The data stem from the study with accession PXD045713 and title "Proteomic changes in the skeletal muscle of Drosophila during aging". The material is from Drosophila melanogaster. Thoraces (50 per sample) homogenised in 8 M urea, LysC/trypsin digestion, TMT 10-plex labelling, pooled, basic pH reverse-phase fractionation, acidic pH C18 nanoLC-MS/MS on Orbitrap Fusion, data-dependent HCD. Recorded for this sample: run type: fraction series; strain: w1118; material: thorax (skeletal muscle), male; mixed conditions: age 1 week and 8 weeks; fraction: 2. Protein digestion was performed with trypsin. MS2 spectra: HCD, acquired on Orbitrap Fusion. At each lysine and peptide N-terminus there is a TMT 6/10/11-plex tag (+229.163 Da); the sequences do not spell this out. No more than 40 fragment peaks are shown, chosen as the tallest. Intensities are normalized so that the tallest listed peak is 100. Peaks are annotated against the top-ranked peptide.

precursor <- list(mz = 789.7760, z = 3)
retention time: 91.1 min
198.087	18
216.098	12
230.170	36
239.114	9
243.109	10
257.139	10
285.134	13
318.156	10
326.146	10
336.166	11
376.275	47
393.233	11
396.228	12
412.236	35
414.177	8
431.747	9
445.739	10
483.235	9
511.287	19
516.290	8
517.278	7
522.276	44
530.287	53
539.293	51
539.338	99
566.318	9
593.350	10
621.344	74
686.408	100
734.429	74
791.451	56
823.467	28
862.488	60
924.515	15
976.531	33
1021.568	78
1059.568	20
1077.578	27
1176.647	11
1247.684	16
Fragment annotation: 686.41 (y3), 539.34 (y2), 1021.57 (y6), 734.43 (b4), 621.34 (b3), 862.49 (b6), 791.45 (b5), 376.28 (y1), 522.28 (b2), 230.17 (whole tag), 412.24 (y4²⁺), 976.53 (b7), 823.47 (y4), 1077.58 (b8), 1059.57 (b8-H2O), 511.29 (y6²⁺), 198.09 (int. NT-H2O), 1247.68 (b10), 924.52 (y5), 285.13 (int. HF), 216.10 (int. NT), 393.23 (b1), 336.17 (int. PTH), 1176.65 (b9), 257.14 (int. HF-CO), 243.11 (int. GAN), 593.35 (a3), 318.16 (int. PTH-H2O), 239.11 (int. TH), 483.24 (int. PTHF)
Best hit: YEVIGANTVAVPTHFYK - 0.99
Modifications: only the fixed ones; Calculated mass: 2366.3040 Da; Backbone bonds with an ion: 16 of 16; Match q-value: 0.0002; Protein match: Endonuclease (EndoG, Q7JXB9); Taxon: Drosophila melanogaster